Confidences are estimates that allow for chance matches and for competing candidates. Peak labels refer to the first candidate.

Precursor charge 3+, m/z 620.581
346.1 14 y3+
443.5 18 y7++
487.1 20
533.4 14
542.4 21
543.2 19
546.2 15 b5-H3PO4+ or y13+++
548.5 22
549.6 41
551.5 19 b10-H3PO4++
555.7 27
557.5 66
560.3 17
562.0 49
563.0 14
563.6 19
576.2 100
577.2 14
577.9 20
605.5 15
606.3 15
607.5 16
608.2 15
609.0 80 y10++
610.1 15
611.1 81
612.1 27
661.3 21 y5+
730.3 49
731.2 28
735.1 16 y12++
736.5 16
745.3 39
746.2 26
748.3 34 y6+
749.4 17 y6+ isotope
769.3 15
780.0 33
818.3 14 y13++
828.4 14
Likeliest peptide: HSS(+79.97)HDMLSHSWEGNR, 70%; HS(+79.97)SHDMLSHSWEGNR, 20%
Localization is not certain.
Protein match: Tight junction protein 2 (Tjp2, Q9Z0U1)
Taxon: Mus musculus
Measured neutral mass: 1858.721 Da

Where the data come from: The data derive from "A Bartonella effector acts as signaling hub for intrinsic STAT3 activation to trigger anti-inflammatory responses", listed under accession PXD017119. The sample is from Mus musculus. Recorded for this sample: strain: JAWS II; extract: TiO2 phosphopeptide enrichment. Which instrument? LTQ Orbitrap Elite. Fragment masses are of low resolution, good to about 0.5 m/z.